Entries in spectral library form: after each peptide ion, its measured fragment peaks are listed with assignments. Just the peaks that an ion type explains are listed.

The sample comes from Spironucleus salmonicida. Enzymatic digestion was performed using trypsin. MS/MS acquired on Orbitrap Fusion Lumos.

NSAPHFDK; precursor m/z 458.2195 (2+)
	129.102 = 475 "y1-H2O"
	130.086 = 138 "y1-NH3"
	147.112 = 110 "y1"
	174.087 = 128 "a2"
	184.071 = 121 "b2-H2O"
	202.082 = 217 "b2"
	322.163 = 420 "y5++"
	409.206 = 440 "y3"
	497.212 = 216 "internal PHFD"
	546.264 = 370 "y4"
	643.318 = 1000 "y5"
	714.352 = 193 "y6"
	801.384 = 190 "y7"
Conf.: secure

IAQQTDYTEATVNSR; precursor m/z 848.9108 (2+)
	157.133 = 86 "a2"
	313.185 = 330 "b3"
	376.192 = 297 "y3"
	576.307 = 318 "y5"
	647.345 = 394 "y6"
	684.312 = 89 "y12-NH3++"
	747.842 = 432 "y13-H2O++"
	776.387 = 562 "y7"
	877.435 = 882 "y8"
	1040.497 = 496 "y9"
	1155.529 = 702 "y10"
	1256.572 = 1000 "y11"
	1384.624 = 543 "y12"
Conf.: secure

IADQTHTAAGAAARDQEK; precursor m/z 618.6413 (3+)
	157.133 = 203 "a2"
	185.128 = 105 "b2"
	244.091 = 49 "internal DQ"
	300.155 = 100 "b3"
	386.205 = 62 "y3-H2O"
	404.213 = 83 "y3"
	508.761 = 92 "y10++"
	557.266 = 306 "y16+++"
	580.945 = 634 "y17+++"
	594.800 = 308 "y12++"
	612.637 = 256 "parent-H2O+++"
	654.329 = 83 "y13-H2O++"
	663.331 = 544 "y13++"
	663.833 = 576 "y13++ isotope"
	713.855 = 513 "y14++"
	725.856 = 110 "b15++"
	746.378 = 92 "y6"
	768.880 = 69 "y15-H2O++"
	769.372 = 92 "y15-NH3++"
	817.414 = 212 "y7"
	826.392 = 203 "y16-H2O++"
	835.396 = 1000 "y16++"
	854.403 = 97 "b17++"
	861.911 = 209 "y17-H2O++"
	870.916 = 558 "y17++"
	871.417 = 942 "y17++ isotope"
	945.471 = 363 "y9"
	1016.511 = 309 "y10"
	1087.545 = 263 "y11"
	1188.596 = 302 "y12"
Conf.: secure

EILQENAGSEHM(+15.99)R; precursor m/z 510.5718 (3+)
	129.066 = 195 "internal AG"
	175.119 = 72 "y1"
	215.138 = 1000 "a2"
	225.122 = 180 "b2-H2O"
	242.149 = 261 "internal LQ"
	243.133 = 214 "b2"
	258.108 = 72 "internal QE"
	258.155 = 92 "y2-CH4SO"
	366.658 = 83 "y6++"
	370.177 = 66 "y7-CH4SO++"
	395.213 = 87 "y3-CH4SO"
	402.177 = 196 "y7++"
	450.684 = 65 "y8-NH3++"
	459.214 = 79 "y3"
	514.712 = 240 "y9-H2O++"
	523.717 = 349 "y9++"
	578.741 = 191 "y10-H2O++"
	579.235 = 571 "y10-NH3++"
	588.251 = 103 "y4"
	611.287 = 89 "y5-CH4SO"
	644.290 = 196 "y11++"
	644.790 = 277 "y11++ isotope"
	668.309 = 446 "y6-CH4SO"
	675.284 = 102 "y5"
	732.306 = 485 "y6"
	739.347 = 81 "y7-CH4SO"
	803.342 = 75 "y7"
	853.390 = 312 "y8-CH4SO"
	982.430 = 233 "y9-CH4SO"
	1046.430 = 222 "y9"
Conf.: secure

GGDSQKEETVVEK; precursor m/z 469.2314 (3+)
	129.102 = 530 "y1-H2O"
	130.086 = 235 "y1-NH3"
	147.113 = 468 "y1"
	173.056 = 174 "internal GD"
	173.129 = 118 "internal TV-CO"
	175.071 = 97 "internal DS-CO"
	185.056 = 72 "internal DS-H2O"
	199.144 = 64 "internal VV"
	201.123 = 189 "internal TV"
	203.066 = 71 "internal DS"
	216.098 = 201 "internal SQ"
	229.118 = 97 "internal VE"
	230.077 = 303 "b3"
	258.145 = 549 "y2-H2O"
	276.155 = 475 "y2"
	300.191 = 69 "internal TVV"
	317.109 = 78 "b4"
	369.176 = 67 "internal KEE-H2O"
	375.224 = 1000 "y3"
	387.187 = 70 "internal KEE"
	472.754 = 85 "y8-NH3++"
	474.292 = 576 "y4"
	481.264 = 290 "y8++"
	536.288 = 165 "y9-H2O++"
	536.783 = 320 "y9-NH3++"
	575.340 = 636 "y5"
	588.808 = 733 "y10++"
	637.315 = 228 "y11-H2O++"
	646.322 = 436 "y11++"
	684.294 = 77 "b7-H2O"
	686.371 = 148 "y6-H2O"
	702.302 = 153 "b7"
	704.382 = 343 "y6"
	815.412 = 165 "y7-H2O"
	831.349 = 147 "b8"
	833.426 = 515 "y7"
	914.388 = 79 "b9-H2O"
	932.397 = 112 "b9"
	943.506 = 72 "y8-H2O"
	961.521 = 221 "y8"
Conf.: secure